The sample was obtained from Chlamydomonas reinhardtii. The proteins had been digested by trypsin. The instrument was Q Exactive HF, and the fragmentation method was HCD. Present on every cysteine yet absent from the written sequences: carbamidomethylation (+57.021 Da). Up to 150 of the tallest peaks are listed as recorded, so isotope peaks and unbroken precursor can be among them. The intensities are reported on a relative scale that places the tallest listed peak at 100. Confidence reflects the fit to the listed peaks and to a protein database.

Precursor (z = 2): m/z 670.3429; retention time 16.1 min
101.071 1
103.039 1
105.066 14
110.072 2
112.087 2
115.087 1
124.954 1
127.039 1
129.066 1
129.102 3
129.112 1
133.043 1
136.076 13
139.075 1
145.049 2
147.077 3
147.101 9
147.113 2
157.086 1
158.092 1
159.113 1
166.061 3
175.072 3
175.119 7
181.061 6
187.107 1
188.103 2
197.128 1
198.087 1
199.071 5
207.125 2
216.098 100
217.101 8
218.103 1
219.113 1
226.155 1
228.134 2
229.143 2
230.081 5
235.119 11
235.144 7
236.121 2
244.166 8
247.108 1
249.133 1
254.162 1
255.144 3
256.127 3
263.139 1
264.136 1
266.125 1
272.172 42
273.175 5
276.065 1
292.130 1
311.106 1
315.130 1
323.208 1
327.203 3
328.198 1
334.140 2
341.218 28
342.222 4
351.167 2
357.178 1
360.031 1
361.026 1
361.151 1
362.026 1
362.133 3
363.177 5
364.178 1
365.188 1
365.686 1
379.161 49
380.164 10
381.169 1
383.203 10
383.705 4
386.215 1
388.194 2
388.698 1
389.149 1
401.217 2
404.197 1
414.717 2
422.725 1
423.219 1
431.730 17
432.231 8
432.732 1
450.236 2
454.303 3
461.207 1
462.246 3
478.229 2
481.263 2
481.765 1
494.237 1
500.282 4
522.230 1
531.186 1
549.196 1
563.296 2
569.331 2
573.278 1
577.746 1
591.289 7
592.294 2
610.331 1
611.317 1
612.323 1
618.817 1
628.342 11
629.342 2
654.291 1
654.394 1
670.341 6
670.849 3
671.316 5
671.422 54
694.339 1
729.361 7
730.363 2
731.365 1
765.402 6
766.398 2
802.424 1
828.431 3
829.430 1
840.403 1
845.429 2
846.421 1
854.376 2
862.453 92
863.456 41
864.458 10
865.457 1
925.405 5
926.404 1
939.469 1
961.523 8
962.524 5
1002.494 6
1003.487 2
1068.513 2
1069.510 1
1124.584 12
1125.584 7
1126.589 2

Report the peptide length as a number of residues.
The peptide is 11 residues long.

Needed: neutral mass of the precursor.
1338.671 Da, the result of (m/z minus 1.00728) times 2.

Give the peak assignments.
y1 (175.12), y2 (272.17), y3 (401.22), y4 (500.28), y5 (628.34), y6 (765.40), y6++ (383.20), y7 (862.45), y7++ (431.73), y8 (961.52), y8++ (481.26), y9 (1124.58), b2 (216.10), b3 (379.16), b4 (478.23), b7 (840.40), b8 (939.47), b9 (1068.51), y1-NH3 (158.09), y2-H2O (254.16), y2-NH3 (255.14), y5-H2O (610.33), y5-NH3 (611.32), y7-NH3 (845.43), y7-H2O++ (422.73), y7-NH3++ (423.22), b2-H2O (198.09), b2-NH3 (199.07), b3-H2O (361.15), b3-NH3 (362.13), b4-NH3 (461.21), a2 (188.10), a3 (351.17), a4 (450.24), prec++ (670.34), internal VP (197.13), internal PH-CO (207.13), internal QV (228.13), internal PH (235.12), internal YV-CO (235.14), internal YV (263.14), internal QY-CO (264.14), internal HQ (266.13), internal QY (292.13), internal QVE (357.18), internal PHQ (363.18), internal VPHQ (462.25), internal HQVE (494.24), internal PHQVE (591.29), imm. Q (101.07), imm. H (110.07), imm. R-NH3 (112.09), imm. Y (136.08), b2 isotope (217.10), b2 2nd isotope (218.10), internal PH isotope (236.12), y2 isotope (273.18), internal PHQ isotope (364.18), b3 isotope (380.16), b3 2nd isotope (381.17), y6++ isotope (383.71), y7++ isotope (432.23), y7++ 2nd isotope (432.73), y8++ isotope (481.77), internal PHQVE isotope (592.29), y5-NH3 isotope (612.32), y5 isotope (629.34), y7 isotope (863.46), y7 2nd isotope (864.46), y7 3rd isotope (865.46), y8 isotope (962.52), b9 isotope (1069.51), y9 isotope (1125.58), y9 2nd isotope (1126.59)

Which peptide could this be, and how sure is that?
#1 SQYVPHQVEPR (0.99)